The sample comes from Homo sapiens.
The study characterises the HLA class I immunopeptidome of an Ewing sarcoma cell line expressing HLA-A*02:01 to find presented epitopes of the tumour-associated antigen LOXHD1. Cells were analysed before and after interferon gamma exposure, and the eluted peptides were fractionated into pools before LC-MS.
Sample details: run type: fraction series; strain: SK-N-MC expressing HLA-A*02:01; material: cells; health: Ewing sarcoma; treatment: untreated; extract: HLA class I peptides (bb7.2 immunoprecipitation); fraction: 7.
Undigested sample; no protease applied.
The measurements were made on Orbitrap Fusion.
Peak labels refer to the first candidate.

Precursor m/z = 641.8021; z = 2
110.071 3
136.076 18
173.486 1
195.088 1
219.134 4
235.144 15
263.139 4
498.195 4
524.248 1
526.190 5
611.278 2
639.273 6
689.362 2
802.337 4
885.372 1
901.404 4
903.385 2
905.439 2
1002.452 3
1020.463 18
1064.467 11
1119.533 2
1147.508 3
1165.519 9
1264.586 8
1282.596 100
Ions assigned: 110.071 is immonium H | 136.076 is immonium Y | 195.088 is GH internal | 219.134 is y2 | 235.144 is a2 | 263.139 is b2 | 689.362 is y6 | 901.404 is b8 | 905.439 is y8 | 1002.452 is y9-H2O | 1020.463 is y9 | 1064.467 is b9 | 1119.533 is y10 | 1147.508 is b10-H2O | 1165.519 is b10 | 1282.596 is prec
Best candidate: YVDSEGHLYTV (confidence 0.99)
Modifications: none; Molecular formula: C58H83N13O20; Calculated monoisotopic mass: 1281.5877 Da; Intensity explained: 85%; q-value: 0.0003; Measured neutral mass: 1281.590 Da; Order taken from the database: S4-E5, G6-L8